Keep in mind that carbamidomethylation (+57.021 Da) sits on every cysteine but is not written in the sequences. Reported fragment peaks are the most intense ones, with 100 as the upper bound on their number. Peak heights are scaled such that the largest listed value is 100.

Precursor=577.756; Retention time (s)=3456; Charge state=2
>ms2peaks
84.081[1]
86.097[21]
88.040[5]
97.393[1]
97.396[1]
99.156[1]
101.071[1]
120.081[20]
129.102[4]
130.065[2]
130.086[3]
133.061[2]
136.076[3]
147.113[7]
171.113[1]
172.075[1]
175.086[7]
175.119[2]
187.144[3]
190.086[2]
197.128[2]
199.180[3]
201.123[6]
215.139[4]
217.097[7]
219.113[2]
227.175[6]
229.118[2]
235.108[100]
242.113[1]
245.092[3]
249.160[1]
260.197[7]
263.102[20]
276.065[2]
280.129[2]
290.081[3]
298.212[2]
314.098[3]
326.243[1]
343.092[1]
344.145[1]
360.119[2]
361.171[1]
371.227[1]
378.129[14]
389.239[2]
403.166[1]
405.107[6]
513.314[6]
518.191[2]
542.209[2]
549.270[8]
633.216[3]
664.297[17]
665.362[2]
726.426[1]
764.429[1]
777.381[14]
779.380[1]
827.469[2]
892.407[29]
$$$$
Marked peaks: 235.108 [a2+], 892.407 [y7+], 86.097 [imm. L/I], 120.081 [imm. F], 263.102 [b2+], 664.297 [y5+], 378.129 [b3+], 777.381 [y6+], 549.270 [y4+], 260.197 [y2+], 147.113 [y1+], 405.107 [internal DCE], 201.123 [internal DI-CO], 88.040 [a1+], 129.102 [y1-H2O+], 245.092 [b2-H2O+], 290.081 [internal CE], 130.086 [y1-NH3+], 389.239 [y3+], 518.191 [internal IDCE], 276.065 [internal DC], 360.119 [b3-H2O+], 229.118 [internal DI], 84.081 [imm. K-NH3], 344.145 [internal DID], 403.166 [internal CEL], 371.227 [y3-H2O+]
First choice: DFDIDCELK 99%
Modifications: only the fixed ones
Elemental formula: C49H75N11O19S
Calculated mass: 1153.4961 Da
Bonds covered: 7 of 8
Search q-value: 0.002
Observed mass: 1153.497 Da
Termini: one end was not made by the enzyme

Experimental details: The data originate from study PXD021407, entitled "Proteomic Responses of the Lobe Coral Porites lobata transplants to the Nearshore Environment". Sample from Porites lobata. Recorded for this sample: material: coral fragment; extract: host S9 post-mitochondrial protein fraction, tryptic digest. The protease used was trypsin. Acquisition: HCD on Q Exactive.